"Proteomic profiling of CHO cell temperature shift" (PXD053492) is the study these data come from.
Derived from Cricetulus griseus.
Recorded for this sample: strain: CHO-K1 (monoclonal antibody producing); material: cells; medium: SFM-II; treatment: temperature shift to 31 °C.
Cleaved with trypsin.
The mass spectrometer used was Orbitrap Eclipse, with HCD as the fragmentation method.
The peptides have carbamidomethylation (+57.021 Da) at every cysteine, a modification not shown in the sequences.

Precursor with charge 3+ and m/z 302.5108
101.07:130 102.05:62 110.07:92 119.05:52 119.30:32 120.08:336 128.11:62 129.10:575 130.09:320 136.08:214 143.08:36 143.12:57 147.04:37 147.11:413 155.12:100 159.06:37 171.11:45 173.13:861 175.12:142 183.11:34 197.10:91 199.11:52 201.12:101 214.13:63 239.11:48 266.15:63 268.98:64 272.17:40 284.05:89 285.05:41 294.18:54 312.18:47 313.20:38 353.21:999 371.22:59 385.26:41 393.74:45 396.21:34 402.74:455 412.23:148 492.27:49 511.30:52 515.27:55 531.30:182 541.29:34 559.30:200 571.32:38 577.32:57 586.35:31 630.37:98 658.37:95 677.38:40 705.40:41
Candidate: TVGRPTFK
Probability correct: 0.99
Modifications: none
Formula: C41H68N12O11
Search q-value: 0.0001
From protein: Cation-independent mannose-6-phosphate receptor (Igf2r, A0A8C2MX50)
Residues: 2100-2107
Protein's organism: Cricetulus griseus
Peak identities: 353.21: y6 2+; 173.13: a2; 129.10: y1-H2O; 402.74: y7 2+; 147.11: y1; 120.08: immonium F; 130.09: y1-NH3; 412.23: internal GRPT; 201.12: b2; 630.37: y5-H2O; 214.13: internal GR; 294.18: y2; 199.11: internal PT; 511.30: b5; 171.11: internal PT-CO; 705.40: y6; 313.20: internal VGR; 183.11: b2-H2O